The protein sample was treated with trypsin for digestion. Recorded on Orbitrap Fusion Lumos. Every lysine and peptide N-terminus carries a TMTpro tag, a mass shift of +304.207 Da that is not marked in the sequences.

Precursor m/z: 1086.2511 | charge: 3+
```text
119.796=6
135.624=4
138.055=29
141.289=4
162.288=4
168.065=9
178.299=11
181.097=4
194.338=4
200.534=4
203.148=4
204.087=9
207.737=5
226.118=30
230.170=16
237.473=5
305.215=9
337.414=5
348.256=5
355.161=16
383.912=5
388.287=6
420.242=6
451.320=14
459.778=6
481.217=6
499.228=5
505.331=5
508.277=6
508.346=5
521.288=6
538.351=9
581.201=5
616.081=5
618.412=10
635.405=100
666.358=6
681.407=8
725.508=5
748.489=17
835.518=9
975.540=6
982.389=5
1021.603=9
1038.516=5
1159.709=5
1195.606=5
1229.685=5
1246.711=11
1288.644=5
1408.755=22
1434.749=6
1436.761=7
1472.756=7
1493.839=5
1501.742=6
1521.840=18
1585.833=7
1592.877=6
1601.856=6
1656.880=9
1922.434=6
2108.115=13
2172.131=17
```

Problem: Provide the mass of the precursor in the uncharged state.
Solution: First m/z − 1.00728, then × 3: 3255.731 Da.

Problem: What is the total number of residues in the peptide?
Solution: It has 20 residues.

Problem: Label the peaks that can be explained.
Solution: 305.215 [whole tag], 355.161 [int PQE], 420.242 [b1], 451.320 [y1], 499.228 [int PQWS], 538.351 [y2], 635.405 [y3], 748.489 [y4], 835.518 [y5], 1021.603 [y6], 1229.685 [y8-NH3], 1246.711 [y8], 1408.755 [b7-CH4SO], 1472.756 [b7], 1521.840 [b8-CH4SO], 1585.833 [b8], 1592.877 [b9-CH4SO], 1656.880 [b9], 2172.131 [b14-CH4SO]

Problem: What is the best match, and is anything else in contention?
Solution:
1. DSM[Oxidation]QKEELAPQEPQWSLPSK (prob. 99%)

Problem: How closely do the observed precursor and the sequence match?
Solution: Using the theoretical m/z of 1086.2495, one obtains an error of +1.5 ppm.

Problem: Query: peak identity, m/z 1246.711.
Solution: The peak at m/z 1246.711 is assigned to y8, which represents the last 8 residues (PQWSLPSK), charge 1+.

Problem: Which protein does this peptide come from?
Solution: MAP7 domain-containing protein 1 (Map7d1, A2AJI0), residues 764 to 783.

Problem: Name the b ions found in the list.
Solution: b1, b7, b8 and b9.